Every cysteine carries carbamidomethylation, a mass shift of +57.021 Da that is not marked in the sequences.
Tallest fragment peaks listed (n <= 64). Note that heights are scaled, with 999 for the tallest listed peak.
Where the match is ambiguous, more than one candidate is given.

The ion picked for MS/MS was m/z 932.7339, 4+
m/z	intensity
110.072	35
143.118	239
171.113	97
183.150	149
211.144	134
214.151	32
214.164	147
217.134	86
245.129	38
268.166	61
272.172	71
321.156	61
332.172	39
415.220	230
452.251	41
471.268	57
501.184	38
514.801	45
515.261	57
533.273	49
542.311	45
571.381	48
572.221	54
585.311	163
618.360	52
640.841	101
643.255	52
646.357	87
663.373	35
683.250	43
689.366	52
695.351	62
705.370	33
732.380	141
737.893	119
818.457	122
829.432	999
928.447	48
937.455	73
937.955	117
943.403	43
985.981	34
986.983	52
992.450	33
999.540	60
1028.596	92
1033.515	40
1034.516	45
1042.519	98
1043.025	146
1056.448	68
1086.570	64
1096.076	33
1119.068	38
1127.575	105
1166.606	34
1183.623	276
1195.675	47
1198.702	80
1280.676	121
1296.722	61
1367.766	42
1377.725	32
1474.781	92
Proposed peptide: AVPIPPHPIYIPPSM[Oxidation]M[Oxidation]EHTLPPPPSGLPFNAQPR
Confidence: 0.90
Mods: oxidation on M15 and oxidation on M16; Theoretical neutral mass: 3726.9055 Da; Error: +0.3 ppm; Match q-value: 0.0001; Protein's organism: Homo sapiens; Neutral mass: 3726.906 Da; Residues the ladder does not order: A1-V2, I4-I11, P12-L20, G26-L27, A31-Q32, P33-R34
Fragment ions: 272.172 -> y2, 471.268 -> y4, 585.311 -> y5, 732.380 -> y6, 829.432 -> y7, 415.220 -> y7++, 999.540 -> y9, 1086.570 -> y10, 1183.623 -> y11, 1280.676 -> y12, 640.841 -> y12++, 1377.725 -> y13, 689.366 -> y13++, 1474.781 -> y14, 737.893 -> y14++, 171.113 -> b2, 268.166 -> b3, 1198.702 -> b11, 1127.575 -> b20++, 1166.606 -> y11-NH3, 1042.519 -> y19-H2O++, 1043.025 -> y19-NH3++, 143.118 -> a2, 183.150 -> internal PI-CO, 211.144 -> internal PI, 217.134 -> internal PF-CO, 245.129 -> internal PF, 332.172 -> internal PPH, 452.251 -> internal PPSGL, 533.273 -> internal PPPPSG, 542.311 -> internal PIPPH, 705.370 -> internal PPHPIY, 110.072 -> imm. H

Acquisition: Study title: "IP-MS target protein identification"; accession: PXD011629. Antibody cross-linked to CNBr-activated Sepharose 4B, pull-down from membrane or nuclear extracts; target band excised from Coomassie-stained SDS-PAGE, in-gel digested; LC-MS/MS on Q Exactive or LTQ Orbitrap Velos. Recorded for this sample: material: SDS-PAGE gel band of immunoprecipitate; treatment: immunoprecipitation with monoclonal antibody; extract: antibody pull-down, in-gel digest. Protease for the digest: trypsin. Note that fragmentation was by HCD.